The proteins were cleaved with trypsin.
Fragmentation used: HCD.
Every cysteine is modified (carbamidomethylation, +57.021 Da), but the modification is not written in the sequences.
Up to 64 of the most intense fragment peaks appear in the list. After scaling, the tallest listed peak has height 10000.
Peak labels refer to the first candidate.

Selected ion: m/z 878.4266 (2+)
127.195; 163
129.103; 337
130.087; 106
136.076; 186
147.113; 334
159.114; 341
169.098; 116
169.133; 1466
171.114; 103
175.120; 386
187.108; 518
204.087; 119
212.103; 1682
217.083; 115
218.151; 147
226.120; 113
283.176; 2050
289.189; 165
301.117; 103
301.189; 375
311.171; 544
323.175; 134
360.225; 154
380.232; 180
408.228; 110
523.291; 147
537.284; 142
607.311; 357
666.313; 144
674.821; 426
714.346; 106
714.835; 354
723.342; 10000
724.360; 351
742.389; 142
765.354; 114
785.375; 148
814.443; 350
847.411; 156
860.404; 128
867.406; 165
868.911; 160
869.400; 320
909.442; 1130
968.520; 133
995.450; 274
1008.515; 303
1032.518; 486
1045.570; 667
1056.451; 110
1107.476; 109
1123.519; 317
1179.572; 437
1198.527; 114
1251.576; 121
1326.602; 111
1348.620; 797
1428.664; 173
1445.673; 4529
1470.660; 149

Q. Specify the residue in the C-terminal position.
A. Residue: arginine (R).

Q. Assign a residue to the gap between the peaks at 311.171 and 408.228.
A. A difference of 97.057 is observed; it matches proline (P), residue mass 97.053.

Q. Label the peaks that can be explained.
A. 175.12 = y1 +R, 537.28 = y4 +TFN, 666.31 = y5 +E, 867.41 = y7 +SN, 995.45 = y8 +Q, 1123.52 = y9 +Q, 1251.58 = y10 +Q, 1348.62 = y11 +P, 674.82 = y11++, 1445.67 = y12 +P, 723.34 = y12++, 212.10 = b3 +GGP, 311.17 = b4 +V, 408.23 = b5 +P, 1428.66 = y12-NH3, 714.35 = y12-H2O++, 714.84 = y12-NH3++, 283.18 = a4, 380.23 = a5, 226.12 = internal PQ

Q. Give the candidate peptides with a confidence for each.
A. GGPVPPQQQSNETFNR (secure)

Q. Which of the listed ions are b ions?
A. b3, b4 and b5.